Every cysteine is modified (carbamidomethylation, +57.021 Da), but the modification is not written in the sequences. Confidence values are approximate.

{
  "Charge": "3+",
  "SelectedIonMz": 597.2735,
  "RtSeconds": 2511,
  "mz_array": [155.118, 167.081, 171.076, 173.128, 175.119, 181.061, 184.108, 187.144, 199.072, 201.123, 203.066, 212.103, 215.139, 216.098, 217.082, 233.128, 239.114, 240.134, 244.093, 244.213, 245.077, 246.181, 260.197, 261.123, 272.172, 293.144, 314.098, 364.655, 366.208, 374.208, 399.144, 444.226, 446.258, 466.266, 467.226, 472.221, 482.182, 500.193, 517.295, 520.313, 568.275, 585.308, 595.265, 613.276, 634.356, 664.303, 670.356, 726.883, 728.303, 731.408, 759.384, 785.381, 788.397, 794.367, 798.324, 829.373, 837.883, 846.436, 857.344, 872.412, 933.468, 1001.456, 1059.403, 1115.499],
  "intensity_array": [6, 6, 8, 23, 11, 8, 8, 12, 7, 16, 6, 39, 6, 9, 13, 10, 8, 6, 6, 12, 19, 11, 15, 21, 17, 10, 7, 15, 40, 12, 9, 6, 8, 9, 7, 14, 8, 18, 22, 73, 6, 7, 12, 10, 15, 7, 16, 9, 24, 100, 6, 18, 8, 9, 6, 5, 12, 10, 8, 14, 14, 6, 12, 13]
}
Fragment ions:
  260.20 y2 +IK
  520.31 y4 +PY
  634.36 y5 +N
  731.41 y6 +P
  366.21 y6++
  846.44 y7 +D
  933.47 y8 +S
  399.14 b3 +NM[Oxidation]H
  500.19 b4 +T
  613.28 b5 +I
  728.30 b6 +D
  364.66 b6++
  857.34 b7 +E
  1059.40 b9 +SD
  829.37 y14-H2O++
  482.18 b4-H2O
  595.27 b5-H2O
  664.30 b6-CH4SO
  184.11 int. PN-CO
  187.14 int. TI-CO
  199.07 int. ES-H2O
  203.07 int. SD
  212.10 int. PN
  215.14 int. TI
  217.08 int. ES
  233.13 int. PY-CO
  239.11 int. HT
  245.08 int. DE
  261.12 int. PY
  374.21 int. PYI
  467.23 int. HTID
  472.22 int. PNPY
  585.31 int. PNPYI
Sequence: NM[Oxidation]HTIDESDPNPYIK (0.99)
PTMs: oxidation on M2
Chemical formula: C76H116N20O28S
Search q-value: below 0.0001
Precursor neutral mass: 1788.799 Da

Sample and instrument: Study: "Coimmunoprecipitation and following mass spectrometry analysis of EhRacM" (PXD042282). Organism: Entamoeba histolytica HM-1:IMSS. Sample details: strain: HM-1:IMSS; material: trophozoites; genotype: empty vector (pEhEx-HA mock); treatment: DSP crosslinking; medium: BIS medium; extract: anti-HA co-immunoprecipitation eluate. Proteolysis was carried out with trypsin. Instrument | Orbitrap Fusion Lumos.